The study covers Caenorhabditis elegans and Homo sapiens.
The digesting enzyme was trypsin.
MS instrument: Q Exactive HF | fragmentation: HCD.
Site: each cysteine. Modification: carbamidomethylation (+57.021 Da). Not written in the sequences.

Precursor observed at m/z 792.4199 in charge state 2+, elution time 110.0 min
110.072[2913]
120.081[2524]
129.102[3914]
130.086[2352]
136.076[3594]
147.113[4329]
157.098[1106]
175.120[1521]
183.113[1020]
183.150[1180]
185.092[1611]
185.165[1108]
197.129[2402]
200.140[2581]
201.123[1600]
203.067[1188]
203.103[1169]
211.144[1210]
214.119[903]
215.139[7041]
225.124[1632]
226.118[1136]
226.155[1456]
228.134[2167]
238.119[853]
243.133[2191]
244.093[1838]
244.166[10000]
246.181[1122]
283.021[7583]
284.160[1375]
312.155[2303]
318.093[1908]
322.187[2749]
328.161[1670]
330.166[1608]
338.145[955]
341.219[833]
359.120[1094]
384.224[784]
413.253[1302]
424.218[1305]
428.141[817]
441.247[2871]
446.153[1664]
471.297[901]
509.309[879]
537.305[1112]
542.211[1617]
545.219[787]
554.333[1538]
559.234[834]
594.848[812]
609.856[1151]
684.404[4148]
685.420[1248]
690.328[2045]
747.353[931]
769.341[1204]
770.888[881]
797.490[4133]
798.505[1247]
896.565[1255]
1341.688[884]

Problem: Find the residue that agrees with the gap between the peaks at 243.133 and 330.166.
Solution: The peaks are 87.033 apart, matching serine (S) with residue mass 87.032.

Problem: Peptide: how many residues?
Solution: Number of residues: 15.

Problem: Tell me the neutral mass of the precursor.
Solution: 1582.825 Da, the result of (m/z minus 1.00728) times 2.

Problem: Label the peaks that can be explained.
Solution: y1 +K at 147.113 | y2 +P at 244.166 | y4 +NI at 471.297 | y7 +GGV at 684.404 | y8 +I at 797.490 | y9 +V at 896.565 | y13 at 1341.688 | b2 +EL at 243.133 | b3 +S at 330.166 | y1-H2O at 129.102 | y1-NH3 at 130.086 | y2-H2O at 226.155 | b2-H2O at 225.124 | b3-H2O at 312.155 | b5-H2O at 542.211 | b7-H2O at 769.341 | a2 at 215.139 | int(GGV) at 214.119 | int(IGG) at 228.134 | int(SDD) at 318.093 | int(GGVN) at 328.161 | int(QVI) at 341.219 | int(DDQ) at 359.120 | int(GVNI) at 384.224 | int(SDDQ) at 446.153

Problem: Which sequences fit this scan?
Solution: ELSDDQVIGGVNIPK (99%)

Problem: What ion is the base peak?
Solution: Ion: y2. m/z: 244.166. Corresponds to the last 2 residues (PK), charge 1+.

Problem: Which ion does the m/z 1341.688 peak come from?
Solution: The peak at m/z 1341.688 is assigned to y13, which represents the last 13 residues (SDDQVIGGVNIPK), charge 1+.

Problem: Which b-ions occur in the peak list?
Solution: b2 and b3.

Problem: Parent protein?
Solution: CYtochrome P450 family (cyp-31a3, Q9N574, Caenorhabditis elegans), residues 370 to 384; number of other genes with the same peptide: 1.